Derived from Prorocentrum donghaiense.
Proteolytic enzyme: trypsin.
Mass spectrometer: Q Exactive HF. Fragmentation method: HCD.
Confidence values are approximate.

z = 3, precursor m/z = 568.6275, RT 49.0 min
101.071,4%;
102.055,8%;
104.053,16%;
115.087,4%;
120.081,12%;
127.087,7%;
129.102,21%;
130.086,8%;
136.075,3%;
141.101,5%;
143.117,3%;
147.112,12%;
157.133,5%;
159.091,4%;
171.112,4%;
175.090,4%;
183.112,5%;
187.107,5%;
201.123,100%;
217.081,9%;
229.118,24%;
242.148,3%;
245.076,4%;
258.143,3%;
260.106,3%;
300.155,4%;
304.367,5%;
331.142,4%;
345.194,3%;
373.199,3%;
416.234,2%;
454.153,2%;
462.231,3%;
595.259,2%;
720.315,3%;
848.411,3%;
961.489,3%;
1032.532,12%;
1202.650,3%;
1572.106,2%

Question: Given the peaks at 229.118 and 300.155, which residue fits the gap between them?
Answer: They sit 71.037 apart, and that matches alanine (A) (residue mass 71.037).

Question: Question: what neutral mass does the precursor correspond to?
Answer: 1702.861 Da [(m/z − 1.00728) × 3].

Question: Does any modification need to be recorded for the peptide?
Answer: Modifications to report: none.

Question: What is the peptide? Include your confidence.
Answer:
  DLAAMGIALKEEWEK | 0.99

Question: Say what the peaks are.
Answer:
  102.055 E immonium
  104.053 M immonium
  129.102 y1-18
  130.086 y1-17
  143.117 internal-GI-28
  147.112 y1
  159.091 W immonium
  171.112 internal-GI
  201.123 a2
  229.118 b2
  242.148 internal-GIA
  258.143 y2-18
  260.106 internal-AMG
  300.155 b3
  331.142 internal-AAMG
  462.231 y3
  720.315 y5
  848.411 y6
  961.489 y7
  1032.532 y8
  1202.650 y10

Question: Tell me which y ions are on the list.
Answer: y1, y3, y5, y6, y7, y8 and y10.

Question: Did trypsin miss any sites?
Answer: 1 (after K10).

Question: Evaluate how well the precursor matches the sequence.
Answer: That is an error of +0.4 ppm, since the calculated m/z is 568.6273.